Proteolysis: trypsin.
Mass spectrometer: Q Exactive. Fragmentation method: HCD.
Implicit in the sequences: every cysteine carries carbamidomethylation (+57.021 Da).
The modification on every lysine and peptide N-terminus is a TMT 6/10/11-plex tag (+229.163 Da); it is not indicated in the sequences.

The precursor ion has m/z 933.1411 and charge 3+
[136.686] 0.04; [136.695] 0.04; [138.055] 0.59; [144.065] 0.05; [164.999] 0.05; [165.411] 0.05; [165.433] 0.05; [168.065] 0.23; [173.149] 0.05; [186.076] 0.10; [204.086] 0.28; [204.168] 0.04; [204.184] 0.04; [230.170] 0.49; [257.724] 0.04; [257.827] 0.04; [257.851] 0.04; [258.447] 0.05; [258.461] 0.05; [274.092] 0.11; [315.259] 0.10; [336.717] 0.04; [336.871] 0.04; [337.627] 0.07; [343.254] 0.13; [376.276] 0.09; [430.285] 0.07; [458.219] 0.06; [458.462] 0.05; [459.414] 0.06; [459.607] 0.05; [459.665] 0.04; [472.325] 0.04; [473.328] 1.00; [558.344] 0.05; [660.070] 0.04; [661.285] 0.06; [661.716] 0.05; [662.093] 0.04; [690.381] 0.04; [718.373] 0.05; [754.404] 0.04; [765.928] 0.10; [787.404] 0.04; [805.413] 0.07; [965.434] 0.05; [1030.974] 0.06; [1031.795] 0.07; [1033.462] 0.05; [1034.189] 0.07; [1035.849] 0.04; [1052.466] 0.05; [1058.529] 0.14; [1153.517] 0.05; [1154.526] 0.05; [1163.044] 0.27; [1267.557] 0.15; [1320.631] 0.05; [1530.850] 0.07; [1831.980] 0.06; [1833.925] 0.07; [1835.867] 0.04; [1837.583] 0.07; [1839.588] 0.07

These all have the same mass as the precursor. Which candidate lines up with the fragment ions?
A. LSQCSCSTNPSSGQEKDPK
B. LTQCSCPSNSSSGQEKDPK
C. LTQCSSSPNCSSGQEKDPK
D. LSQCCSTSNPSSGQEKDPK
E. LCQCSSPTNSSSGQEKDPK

A

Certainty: secure
Labelled peaks:
| m/z | ion |
|---|---|
| 230.170 | whole tag |
| 315.259 | a1 |
| 343.254 | b1 |
| 376.276 | y1 |
| 430.285 | b2 |
| 473.328 | y2 |
| 558.344 | b3 |
| 690.381 | a4 |
| 718.373 | b4 |
| 765.928 | y10++ |
| 805.413 | b5 |
| 965.434 | b6 |
| 1052.466 | b7 |
| 1153.517 | b8 |
| 1154.526 | b17-NH3++ |
| 1163.044 | b17++ |
| 1267.557 | b9 |
| 1530.850 | y10 |